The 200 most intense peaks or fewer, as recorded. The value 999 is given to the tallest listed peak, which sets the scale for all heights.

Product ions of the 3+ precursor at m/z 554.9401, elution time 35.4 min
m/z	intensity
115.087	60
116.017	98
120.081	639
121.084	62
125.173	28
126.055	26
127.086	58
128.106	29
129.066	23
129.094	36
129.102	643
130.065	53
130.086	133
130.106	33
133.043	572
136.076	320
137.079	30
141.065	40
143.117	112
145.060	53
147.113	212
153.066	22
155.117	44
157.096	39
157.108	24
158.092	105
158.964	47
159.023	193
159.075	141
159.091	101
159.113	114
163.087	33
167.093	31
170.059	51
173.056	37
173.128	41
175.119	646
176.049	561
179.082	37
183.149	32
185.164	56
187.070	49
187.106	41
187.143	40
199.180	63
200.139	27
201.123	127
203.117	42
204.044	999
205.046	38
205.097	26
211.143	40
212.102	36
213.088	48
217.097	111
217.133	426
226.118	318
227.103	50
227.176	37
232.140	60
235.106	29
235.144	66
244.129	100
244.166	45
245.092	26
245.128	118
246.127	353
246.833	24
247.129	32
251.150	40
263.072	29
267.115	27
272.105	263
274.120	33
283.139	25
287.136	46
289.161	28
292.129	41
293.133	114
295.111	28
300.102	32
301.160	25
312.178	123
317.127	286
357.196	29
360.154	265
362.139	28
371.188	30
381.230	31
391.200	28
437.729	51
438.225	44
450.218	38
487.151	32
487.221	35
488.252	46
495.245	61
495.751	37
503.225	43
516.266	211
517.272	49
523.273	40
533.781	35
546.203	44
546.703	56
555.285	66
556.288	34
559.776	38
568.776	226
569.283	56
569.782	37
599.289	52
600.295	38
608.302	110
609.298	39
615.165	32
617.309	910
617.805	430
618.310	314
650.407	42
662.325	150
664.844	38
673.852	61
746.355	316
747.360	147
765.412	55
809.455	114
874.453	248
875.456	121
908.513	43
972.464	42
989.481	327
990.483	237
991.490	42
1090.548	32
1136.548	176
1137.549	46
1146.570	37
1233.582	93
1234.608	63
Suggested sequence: [+43.0058]-C[+57.0215]ILPFDKETGFHR - 0.99
Calculated monoisotopic mass: 1661.7984 Da; Mass error: +0.0 ppm; Intensity explained: 58%; Bond coverage: 11 of 12; From protein: SRA stem-loop-interacting RNA-binding protein, mitochondrial (SLIRP, Q9GZT3); Position in protein: 48-60; Taxon: Homo sapiens; Neutral mass: 1661.798 Da; Residues whose order the peaks leave open: G10-F11
Ions assigned: 120.081 (Imm-F), 121.084 (Imm-F isotope), 133.043 (Imm-C(cam)), 141.065 (internal TG-H2O), 157.108 (y1-H2O), 158.092 (y1-NH3), 159.075 (internal TG), 175.119 (y1), 176.049 (a1), 183.149 (internal LP-CO), 199.180 (internal IL-CO), 204.044 (b1), 205.046 (b1 isotope), 205.097 (internal GF), 211.143 (internal LP), 217.133 (internal PF-CO), 227.176 (internal IL), 244.129 (internal DK), 245.128 (internal PF), 312.178 (y2), 317.127 (b2), 360.154 (internal PFD), 391.200 (internal FDK), 437.729 (y7 2+), 488.252 (internal PFDK), 495.245 (y8 2+), 495.751 (y8 2+ isotope), 516.266 (y4), 517.272 (y4 isotope), 559.776 (y9-H2O 2+), 568.776 (y9 2+), 569.283 (y9 2+ isotope), 569.782 (y9 2+ 2nd isotope), 608.302 (y10-H2O 2+), 617.309 (y5), 618.310 (y5 isotope), 664.844 (y11-H2O 2+), 673.852 (y11 2+), 746.355 (y6), 747.360 (y6 isotope), 874.453 (y7), 875.456 (y7 isotope), 972.464 (y8-NH3), 989.481 (y8), 990.483 (y8 isotope), 991.490 (y8 2nd isotope), 1136.548 (y9), 1137.549 (y9 isotope), 1233.582 (y10)

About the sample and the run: Source organism: Homo sapiens. enzyme=trypsin. MS/MS fragmentation: HCD.